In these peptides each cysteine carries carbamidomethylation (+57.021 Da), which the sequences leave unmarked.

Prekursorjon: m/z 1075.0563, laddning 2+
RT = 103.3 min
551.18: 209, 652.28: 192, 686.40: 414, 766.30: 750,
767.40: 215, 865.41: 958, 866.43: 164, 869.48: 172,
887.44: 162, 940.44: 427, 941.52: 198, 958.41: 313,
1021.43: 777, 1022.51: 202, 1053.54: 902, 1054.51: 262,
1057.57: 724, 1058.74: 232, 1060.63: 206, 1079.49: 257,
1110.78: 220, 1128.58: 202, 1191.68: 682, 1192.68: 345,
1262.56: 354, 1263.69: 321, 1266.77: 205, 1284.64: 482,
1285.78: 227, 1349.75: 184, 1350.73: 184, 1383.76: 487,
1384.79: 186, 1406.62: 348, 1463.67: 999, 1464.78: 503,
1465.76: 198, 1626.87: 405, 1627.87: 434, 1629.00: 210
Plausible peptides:
#1 GPAALLYGGSAIGGVVNTFDNR, 0.99
Monoisotopic mass: 2148.0964 Da | Matched intensity: 86% | Bonds covered: 11 of 21 | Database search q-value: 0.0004 | Neutral mass: 2148.098 Da
Fragment ions: y4 = 551.18; y5 = 652.28; b7 = 686.40; y6 = 766.30; y6 isotope = 767.40; y7 = 865.41; y7 isotope = 866.43; b10-H2O = 869.48; b10 = 887.44; b11-H2O = 940.44; b11-H2O isotope = 941.52; b11 = 958.41; y9 = 1021.43; y9 isotope = 1022.51; b12-H2O = 1053.54; b12-H2O isotope = 1054.51; b13 = 1128.58; y11 = 1191.68; y11 isotope = 1192.68; y12 = 1262.56; y12 isotope = 1263.69; b15-H2O = 1266.77; b15 = 1284.64; b15 isotope = 1285.78; y13 = 1349.75; y13 isotope = 1350.73; b16 = 1383.76; b16 isotope = 1384.79; y14 = 1406.62; y15 = 1463.67; y15 isotope = 1464.78; y16 = 1626.87; y16 isotope = 1627.87

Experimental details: The protease used was trypsin. Fragmentation: CID; instrument: LTQ Orbitrap Velos. Expect fragment mass errors of up to 0.5 m/z.